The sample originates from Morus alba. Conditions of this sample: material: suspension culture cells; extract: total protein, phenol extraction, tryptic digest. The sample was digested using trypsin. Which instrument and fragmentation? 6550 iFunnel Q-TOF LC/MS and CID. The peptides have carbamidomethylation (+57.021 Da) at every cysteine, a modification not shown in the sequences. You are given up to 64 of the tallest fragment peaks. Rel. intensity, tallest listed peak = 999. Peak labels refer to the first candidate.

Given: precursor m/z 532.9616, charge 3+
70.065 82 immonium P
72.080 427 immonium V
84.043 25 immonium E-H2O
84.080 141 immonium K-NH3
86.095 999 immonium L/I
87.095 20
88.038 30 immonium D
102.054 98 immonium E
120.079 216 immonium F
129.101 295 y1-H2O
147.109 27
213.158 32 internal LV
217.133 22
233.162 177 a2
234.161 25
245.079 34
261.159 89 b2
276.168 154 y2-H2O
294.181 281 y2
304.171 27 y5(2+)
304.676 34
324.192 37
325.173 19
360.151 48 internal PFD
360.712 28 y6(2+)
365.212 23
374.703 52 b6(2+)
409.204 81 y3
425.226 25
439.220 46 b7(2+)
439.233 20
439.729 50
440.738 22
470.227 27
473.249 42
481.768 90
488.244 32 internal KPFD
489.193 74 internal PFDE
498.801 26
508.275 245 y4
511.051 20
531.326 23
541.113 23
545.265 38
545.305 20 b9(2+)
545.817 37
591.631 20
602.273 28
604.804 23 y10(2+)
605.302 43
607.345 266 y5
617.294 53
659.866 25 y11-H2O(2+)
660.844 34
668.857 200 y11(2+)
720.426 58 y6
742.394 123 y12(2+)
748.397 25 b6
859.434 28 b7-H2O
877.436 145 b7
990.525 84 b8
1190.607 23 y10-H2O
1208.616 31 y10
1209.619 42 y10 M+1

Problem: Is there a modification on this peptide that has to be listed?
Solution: None.

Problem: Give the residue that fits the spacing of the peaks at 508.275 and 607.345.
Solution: Gap of 99.070 observed, consistent with residue mass 99.068 for valine (V).

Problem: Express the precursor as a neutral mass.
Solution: That works out to 1595.863 Da: (m/z − 1.00728) × 3.

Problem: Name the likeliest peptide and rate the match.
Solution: LFKPFDELVVDFK (0.99)

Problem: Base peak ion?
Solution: That peak, m/z 86.095, is immonium L/I: the immonium ion of leucine or isoleucine.